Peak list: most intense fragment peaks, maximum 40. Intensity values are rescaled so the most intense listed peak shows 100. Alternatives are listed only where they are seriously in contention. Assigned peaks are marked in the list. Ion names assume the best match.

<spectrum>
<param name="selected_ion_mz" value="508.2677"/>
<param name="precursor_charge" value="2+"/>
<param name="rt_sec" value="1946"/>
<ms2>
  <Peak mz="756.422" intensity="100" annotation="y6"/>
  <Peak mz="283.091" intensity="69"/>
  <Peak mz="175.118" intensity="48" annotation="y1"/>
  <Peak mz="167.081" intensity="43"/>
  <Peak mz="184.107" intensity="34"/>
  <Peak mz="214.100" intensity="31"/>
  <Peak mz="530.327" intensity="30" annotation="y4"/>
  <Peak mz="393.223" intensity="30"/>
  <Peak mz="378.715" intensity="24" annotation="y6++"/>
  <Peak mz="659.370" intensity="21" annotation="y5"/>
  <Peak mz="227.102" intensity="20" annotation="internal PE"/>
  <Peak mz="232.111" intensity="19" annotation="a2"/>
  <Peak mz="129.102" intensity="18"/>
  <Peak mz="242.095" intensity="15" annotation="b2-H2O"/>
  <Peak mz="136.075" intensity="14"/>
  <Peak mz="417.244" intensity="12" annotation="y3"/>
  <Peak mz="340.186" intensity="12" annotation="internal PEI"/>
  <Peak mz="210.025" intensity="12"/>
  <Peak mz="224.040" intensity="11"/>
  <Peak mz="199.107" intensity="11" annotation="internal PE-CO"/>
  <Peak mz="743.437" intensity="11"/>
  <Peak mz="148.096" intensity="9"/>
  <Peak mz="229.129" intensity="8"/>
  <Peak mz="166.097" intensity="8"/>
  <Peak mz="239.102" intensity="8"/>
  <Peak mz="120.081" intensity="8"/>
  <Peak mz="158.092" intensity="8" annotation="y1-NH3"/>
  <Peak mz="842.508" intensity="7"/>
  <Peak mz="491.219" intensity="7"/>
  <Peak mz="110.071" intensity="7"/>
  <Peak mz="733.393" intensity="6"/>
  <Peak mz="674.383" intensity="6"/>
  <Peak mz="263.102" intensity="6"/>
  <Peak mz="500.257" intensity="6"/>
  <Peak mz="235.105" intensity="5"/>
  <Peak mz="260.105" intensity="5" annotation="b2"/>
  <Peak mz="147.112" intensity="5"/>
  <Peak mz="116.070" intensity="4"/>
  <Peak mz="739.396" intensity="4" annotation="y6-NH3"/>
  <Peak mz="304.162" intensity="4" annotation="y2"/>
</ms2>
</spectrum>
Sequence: QMPEIIER
Est. probability: 99%
Formula: C43H74N12O14S
Precursor mass error: +4.0 ppm
Matched intensity: 47%
Bond coverage: 6 of 7
Order not shown by the fragments: Q1-M2

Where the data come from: The enzyme used for digestion was trypsin. Data acquired on Q Exactive HF.